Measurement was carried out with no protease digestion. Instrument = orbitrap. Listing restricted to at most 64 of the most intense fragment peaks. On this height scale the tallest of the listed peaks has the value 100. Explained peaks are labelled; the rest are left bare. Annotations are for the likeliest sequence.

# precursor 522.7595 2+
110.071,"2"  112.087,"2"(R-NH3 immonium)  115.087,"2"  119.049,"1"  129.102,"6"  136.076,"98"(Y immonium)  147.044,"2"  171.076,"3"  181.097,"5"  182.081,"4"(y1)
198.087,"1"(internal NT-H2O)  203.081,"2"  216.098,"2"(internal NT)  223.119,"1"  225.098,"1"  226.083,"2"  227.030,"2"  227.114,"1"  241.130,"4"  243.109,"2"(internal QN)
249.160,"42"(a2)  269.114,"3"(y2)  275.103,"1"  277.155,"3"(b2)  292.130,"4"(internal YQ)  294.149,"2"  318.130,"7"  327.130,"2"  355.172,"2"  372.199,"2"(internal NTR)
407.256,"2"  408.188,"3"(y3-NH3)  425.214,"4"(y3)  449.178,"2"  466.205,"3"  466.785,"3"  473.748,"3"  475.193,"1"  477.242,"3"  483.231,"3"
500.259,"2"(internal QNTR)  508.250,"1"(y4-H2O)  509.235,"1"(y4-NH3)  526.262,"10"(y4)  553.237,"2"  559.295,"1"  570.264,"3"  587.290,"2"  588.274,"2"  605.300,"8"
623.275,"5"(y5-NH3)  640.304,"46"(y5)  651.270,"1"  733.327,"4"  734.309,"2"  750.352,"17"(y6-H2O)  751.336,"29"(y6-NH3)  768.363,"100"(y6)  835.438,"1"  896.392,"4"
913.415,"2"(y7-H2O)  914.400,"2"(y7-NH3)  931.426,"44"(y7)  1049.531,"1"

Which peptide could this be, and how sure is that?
{"LYQNTRSY": "99%"}

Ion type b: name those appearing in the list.
b2.